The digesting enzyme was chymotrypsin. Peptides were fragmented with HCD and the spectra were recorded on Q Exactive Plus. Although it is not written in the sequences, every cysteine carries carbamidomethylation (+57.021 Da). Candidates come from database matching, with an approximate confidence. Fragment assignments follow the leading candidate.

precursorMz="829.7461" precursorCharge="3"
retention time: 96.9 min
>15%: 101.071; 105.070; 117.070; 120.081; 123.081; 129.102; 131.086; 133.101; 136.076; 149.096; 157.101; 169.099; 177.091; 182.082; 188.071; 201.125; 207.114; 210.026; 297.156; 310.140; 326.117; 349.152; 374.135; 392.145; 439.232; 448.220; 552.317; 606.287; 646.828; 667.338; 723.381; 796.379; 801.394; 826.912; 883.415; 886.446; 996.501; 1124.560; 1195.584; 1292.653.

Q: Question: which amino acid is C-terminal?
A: It is tyrosine (Y).

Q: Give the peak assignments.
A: 182.082 -> y1; 439.232 -> y3; 552.317 -> y4; 667.338 -> y5; 796.379 -> y6; 883.415 -> y7; 996.501 -> y8; 1124.560 -> y9; 801.394 -> y14++; 349.152 -> b3; 448.220 -> b4; 723.381 -> b6; 886.446 -> b7; 1195.584 -> b10; 1292.653 -> b11; 646.828 -> b11++; 207.114 -> a2; 169.099 -> int PA; 201.125 -> int LS; 297.156 -> int PAQ; 310.140 -> int PPD; 606.287 -> int PPDPAQ; 101.071 -> Imm-Q; 120.081 -> Imm-F; 136.076 -> Imm-Y

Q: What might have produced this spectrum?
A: SFNVKFYPPDPAQLSEDITRY
Probability: 99%